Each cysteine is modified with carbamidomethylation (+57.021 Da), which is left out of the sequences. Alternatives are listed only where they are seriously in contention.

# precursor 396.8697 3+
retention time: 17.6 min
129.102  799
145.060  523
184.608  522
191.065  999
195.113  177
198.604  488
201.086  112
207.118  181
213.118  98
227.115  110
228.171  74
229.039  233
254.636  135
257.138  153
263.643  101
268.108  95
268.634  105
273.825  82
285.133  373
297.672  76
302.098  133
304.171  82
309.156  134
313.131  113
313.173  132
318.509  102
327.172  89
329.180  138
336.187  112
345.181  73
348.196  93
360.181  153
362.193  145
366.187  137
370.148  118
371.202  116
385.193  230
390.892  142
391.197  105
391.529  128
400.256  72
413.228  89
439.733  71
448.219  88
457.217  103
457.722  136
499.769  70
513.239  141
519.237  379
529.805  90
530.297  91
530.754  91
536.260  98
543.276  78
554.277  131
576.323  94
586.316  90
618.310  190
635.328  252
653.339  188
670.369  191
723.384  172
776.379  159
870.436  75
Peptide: KFHGTVKAEN[+0.9840]G (confidence 0.95)
Elemental formula: C52H81N15O17 | Calculated mass: 1187.5935 Da | Mass error: -5.2 ppm | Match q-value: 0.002 | Protein match: Glyceraldehyde-3-phosphate dehydrogenase (GAPDH, P04406) | Protein's organism: Homo sapiens
Peak assignments: y2 = 191.065 | b3-NH3++ = 198.604 | y5 = 519.237 | b6 = 670.369 | y6 = 618.310 | b6-NH3 = 653.339 | b3++ = 207.118 | y8 = 776.379 | y7++ = 360.181 | internal-KAE = 329.180 | y3-H2O = 302.098 | b5-NH3 = 554.277 | precursor-NH3+++ 13C = 391.529 | b4-NH3++ = 227.115 | precursor-NH3+++ = 391.197 | y9++ = 457.217 | y10++ = 530.754 | b6-NH3++ = 327.172 | b3 = 413.228 | y9-H2O++ = 448.219 | internal-TVKA = 400.256 | b9++ = 499.769

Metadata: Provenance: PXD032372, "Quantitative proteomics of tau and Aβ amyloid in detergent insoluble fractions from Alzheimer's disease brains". The material is from Homo sapiens. Proteins were digested with Lys-N. Mass spectrometer Orbitrap Eclipse, fragmentation HCD.